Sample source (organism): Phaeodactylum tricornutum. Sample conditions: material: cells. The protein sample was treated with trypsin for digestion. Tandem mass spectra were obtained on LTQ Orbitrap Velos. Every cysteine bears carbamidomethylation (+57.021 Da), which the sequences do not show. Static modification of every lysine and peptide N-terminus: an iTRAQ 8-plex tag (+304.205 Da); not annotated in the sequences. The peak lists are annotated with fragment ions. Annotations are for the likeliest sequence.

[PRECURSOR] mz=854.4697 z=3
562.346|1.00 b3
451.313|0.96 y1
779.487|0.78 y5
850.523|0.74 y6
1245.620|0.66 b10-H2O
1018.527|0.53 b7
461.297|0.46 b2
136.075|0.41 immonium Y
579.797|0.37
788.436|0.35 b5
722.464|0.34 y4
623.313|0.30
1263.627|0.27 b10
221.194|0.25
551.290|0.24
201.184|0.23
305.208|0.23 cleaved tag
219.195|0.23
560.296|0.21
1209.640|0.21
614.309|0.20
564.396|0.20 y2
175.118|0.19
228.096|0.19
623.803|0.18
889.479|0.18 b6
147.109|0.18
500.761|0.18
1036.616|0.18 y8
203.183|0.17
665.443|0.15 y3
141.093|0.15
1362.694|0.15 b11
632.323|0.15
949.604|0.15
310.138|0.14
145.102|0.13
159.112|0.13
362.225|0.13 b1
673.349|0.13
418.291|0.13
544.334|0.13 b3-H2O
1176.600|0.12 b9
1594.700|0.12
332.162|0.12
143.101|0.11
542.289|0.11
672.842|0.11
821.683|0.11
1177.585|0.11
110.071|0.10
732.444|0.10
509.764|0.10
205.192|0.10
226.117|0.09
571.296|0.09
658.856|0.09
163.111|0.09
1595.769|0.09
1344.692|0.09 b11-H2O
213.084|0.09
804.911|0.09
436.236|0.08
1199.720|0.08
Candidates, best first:
1) GVTPETETGSVYSVAGGTIK: 99%
Chemical formula: C98[13C]14H185N27[15N]2O38
Share of listed intensity explained: 56%
Source protein: Uncharacterized protein (PHATRDRAFT_47571, B7G449)
Observed mass: 2560.387 Da
Cleavage: one end was not made by the enzyme
Order taken from the database: P4-E5, T8-G9, S13-V14